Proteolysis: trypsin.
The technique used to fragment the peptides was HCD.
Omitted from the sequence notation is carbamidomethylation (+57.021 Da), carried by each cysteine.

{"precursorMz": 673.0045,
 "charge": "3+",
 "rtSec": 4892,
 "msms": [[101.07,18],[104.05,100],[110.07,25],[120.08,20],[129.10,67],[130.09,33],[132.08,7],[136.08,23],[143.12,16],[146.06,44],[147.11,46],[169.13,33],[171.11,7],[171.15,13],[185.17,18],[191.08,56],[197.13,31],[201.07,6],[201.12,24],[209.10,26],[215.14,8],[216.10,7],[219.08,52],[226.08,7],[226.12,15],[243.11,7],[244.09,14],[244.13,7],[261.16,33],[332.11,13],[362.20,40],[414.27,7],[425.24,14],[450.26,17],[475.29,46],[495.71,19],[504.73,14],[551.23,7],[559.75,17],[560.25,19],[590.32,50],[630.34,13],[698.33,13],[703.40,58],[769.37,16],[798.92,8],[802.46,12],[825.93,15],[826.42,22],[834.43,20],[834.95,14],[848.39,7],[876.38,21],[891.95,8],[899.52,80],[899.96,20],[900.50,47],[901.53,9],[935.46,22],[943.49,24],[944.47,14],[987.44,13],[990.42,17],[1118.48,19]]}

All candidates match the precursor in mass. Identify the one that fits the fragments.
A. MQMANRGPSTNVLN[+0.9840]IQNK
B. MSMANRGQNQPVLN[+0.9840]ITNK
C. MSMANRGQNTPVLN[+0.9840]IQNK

Candidate B. b and y ions matched in the spectrum: 3 for A, 19 for B and 10 for C.

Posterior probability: 99%
Annotation: {"147.11": "y1 +K", "261.16": "y2 +N", "362.20": "y3 +T", "475.29": "y4 +I", "590.32": "y5 +N[+0.9840]", "703.40": "y6 +L", "802.46": "y7 +V", "899.52": "y8 +P", "450.26": "y8^2+", "798.92": "y14^2+", "834.43": "y15^2+ +A", "899.96": "y16^2+ +M", "943.49": "y17^2+ +S", "219.08": "b2 +MS", "876.38": "b8", "990.42": "b9 +N", "495.71": "b9^2+", "1118.48": "b10 +Q", "559.75": "b10^2+", "129.10": "y1-18", "130.09": "y1-17", "244.13": "y2-17", "825.93": "y15-17^2+", "201.07": "b2-18", "332.11": "b3-18", "551.23": "b10-17^2+", "191.08": "a2", "848.39": "a8", "169.13": "PV-28 internal", "197.13": "PV internal", "215.14": "IT internal", "216.10": "TN internal", "226.12": "QP internal", "243.11": "QN internal", "425.24": "PVLN[+0.9840] internal", "101.07": "immonium Q", "104.05": "immonium M", "560.25": "b10^2+ M+1", "826.42": "y15-17^2+ M+1"}